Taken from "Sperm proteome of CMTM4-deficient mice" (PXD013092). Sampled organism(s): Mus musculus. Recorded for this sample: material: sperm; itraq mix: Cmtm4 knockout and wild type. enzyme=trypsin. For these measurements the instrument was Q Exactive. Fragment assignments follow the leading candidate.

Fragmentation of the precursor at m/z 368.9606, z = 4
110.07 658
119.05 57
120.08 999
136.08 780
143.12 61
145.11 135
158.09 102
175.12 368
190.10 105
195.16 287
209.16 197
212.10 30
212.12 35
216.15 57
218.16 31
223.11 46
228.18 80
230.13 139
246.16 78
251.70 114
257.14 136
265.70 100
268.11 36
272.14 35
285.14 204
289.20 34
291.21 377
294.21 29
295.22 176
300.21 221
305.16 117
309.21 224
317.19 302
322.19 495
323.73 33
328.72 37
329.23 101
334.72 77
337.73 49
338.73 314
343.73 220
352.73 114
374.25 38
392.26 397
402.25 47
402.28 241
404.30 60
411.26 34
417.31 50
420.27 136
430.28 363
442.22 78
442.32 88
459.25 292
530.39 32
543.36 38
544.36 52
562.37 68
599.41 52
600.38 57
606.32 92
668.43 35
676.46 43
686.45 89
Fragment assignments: 175.12 y1, 322.19 y2, 459.25 y3, 230.13 y3++, 606.32 y4, 417.31 b1, 209.16 b1++, 530.39 b2, 265.70 b2++, 309.21 b3++, 352.73 b4++, 158.09 y1-NH3, 305.16 y2-NH3, 442.22 y3-NH3, 599.41 b3-H2O, 300.21 b3-H2O++, 686.45 b4-H2O, 343.73 b4-H2O++, 257.14 int FH-CO, 285.14 int FH, 110.07 imm(H), 120.08 imm(F), 136.08 imm(Y), 145.11 tag ion
First choice: [iTRAQ4plex]-K[iTRAQ4plex]LSSYFHFR
Assignment confidence: 99%
Lower-ranked matches: none in contention
Modified residues: an iTRAQ 4-plex tag on the N-terminus and an iTRAQ 4-plex tag on K1 | Elemental formula: C65[13C]6H105N17[15N]2O15 | Intensity explained: 58% | Protein match: Radial spoke head protein 9 homolog (Rsph9, Q9D9V4) | Taxon: Mus musculus | Observed mass: 1471.813 Da | Order not fixed by the main ion series: none